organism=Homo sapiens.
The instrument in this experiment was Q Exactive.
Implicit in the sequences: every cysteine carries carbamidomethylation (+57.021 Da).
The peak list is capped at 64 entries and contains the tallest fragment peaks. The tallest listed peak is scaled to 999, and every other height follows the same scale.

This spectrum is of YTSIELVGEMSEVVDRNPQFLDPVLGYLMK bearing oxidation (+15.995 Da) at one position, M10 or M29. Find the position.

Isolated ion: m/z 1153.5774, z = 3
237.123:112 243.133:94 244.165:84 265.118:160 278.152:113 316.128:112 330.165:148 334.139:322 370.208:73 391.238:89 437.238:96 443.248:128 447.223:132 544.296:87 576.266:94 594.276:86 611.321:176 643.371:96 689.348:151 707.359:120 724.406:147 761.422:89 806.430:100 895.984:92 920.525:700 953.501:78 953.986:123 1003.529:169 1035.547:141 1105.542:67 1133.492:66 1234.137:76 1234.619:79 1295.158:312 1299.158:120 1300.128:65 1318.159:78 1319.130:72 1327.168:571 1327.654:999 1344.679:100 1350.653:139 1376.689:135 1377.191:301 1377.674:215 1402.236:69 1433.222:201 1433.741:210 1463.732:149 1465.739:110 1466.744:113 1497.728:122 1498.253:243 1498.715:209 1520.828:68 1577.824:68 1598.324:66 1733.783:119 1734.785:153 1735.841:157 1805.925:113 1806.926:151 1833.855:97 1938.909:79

The evidence from y5 at 611.321, y6 at 724.406 and y8 at 920.525 fits M10 and not M29. The modification is placed on M10, which gives YTSIELVGEM(ox)SEVVDRNPQFLDPVLGYLMK.

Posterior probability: 0.99
Fragment assignments:
237.123 a2
243.133 internal IE
265.118 b2
278.152 y2
330.165 internal SIE
334.139 b3-H2O
391.238 y3
443.248 internal SIEL
447.223 b4-H2O
576.266 b5-H2O
594.276 b5
611.321 y5
689.348 b6-H2O
707.359 b6
724.406 y6
806.430 b7
895.984 y15 2+
920.525 y8
953.501 y16 2+
953.986 y16 2+ M+1
1035.547 y9
1234.137 y21 2+
1234.619 y21 2+ M+1
1295.158 y23-CH4SO 2+
1318.159 y23-H2O 2+
1327.168 y23 2+
1327.654 y23 2+ M+1
1344.679 y24-CH4SO 2+
1376.689 y24 2+
1377.191 y24 2+ M+1
1377.674 y24 2+ M+2
1433.222 y25 2+
1433.741 y25 2+ M+1
1465.739 y26-CH4SO 2+
1497.728 y26 2+
1498.253 y26 2+ M+1
1520.828 y13
1938.909 b17